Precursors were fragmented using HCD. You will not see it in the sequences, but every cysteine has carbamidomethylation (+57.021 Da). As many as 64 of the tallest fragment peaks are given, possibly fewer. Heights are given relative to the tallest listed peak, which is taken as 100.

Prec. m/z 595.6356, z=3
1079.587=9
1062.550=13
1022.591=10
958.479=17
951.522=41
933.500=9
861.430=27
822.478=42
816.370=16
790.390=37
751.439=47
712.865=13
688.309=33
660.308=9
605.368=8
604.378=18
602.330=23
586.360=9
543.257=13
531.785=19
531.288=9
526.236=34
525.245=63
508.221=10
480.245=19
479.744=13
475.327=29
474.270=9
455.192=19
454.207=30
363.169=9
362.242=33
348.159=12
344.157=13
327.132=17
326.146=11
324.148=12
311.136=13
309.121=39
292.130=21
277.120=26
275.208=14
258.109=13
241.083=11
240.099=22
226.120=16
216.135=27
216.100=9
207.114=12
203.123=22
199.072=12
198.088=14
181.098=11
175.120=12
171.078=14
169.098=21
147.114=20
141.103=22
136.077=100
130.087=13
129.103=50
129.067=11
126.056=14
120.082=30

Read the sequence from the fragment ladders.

The uncharged mass of the precursor at m/z 595.6356 (3+) is 1783.885 Da.

y series, C-terminal end first, starting from the mass of water plus a proton (19.018):
y1 147.114: +128.096 = K
y2 275.208: +128.094 = K
y3 362.242: +87.034 = S
y4 475.327: +113.085 = L/I
y5 604.378: +129.051 = E
y6 751.439: +147.061 = F
y7 822.478: +71.039 = A
y8 951.522: +129.044 = E
y9 1079.587: +128.065 = Q
Remainder from the last y ion to MH+: 705.31 = a gap (residues unknown)

The b series is read from the N-terminus and starts from a proton (1.007):
b2 216.100: +215.093 = maybe N + T, or Q + S; order not shown
b3 344.157: +128.057 = Q
b5 543.257: +199.100 = maybe A + Q; order not shown

Given the precursor mass, the b ion at 543.257 and the y ion at 1079.587 break bonds that are 163.06 apart: Y

The steps fix <215.093>Q<199.100>YQEAFELSKK, where a mass stands for residues that they leave open. I and L are not distinguished.

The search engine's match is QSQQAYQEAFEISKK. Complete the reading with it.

QS weighs 215.091, for the gap of 215.093.
QA weighs 199.096, for the gap of 199.100.
Whole peptide: calculated 1783.874 Da, measured 1783.885.

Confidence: 99%
Ions assigned:
120.082: imm F
129.103: y1-H2O
130.087: y1-NH3
136.077: imm Y
147.114: y1
198.088: b2-H2O
199.072: b2-NH3
216.100: b2
216.135: internal SK
240.099: internal QE-H2O
258.109: internal QE
275.208: y2
277.120: internal FE
292.130: internal YQ
326.146: b3-H2O
327.132: b3-NH3
344.157: b3
348.159: internal EAF
362.242: y3
363.169: internal QAY
454.207: b4-H2O
455.192: b4-NH3
475.327: y4
525.245: b5-H2O
526.236: b5-NH3
531.288: y9-H2O 2+
531.785: y9-NH3 2+
543.257: b5
586.360: y5-H2O
604.378: y5
688.309: b6-H2O
712.865: y12-NH3 2+
751.439: y6
816.370: b7-H2O
822.478: y7
933.500: y8-H2O
951.522: y8
1062.550: y9-NH3
1079.587: y9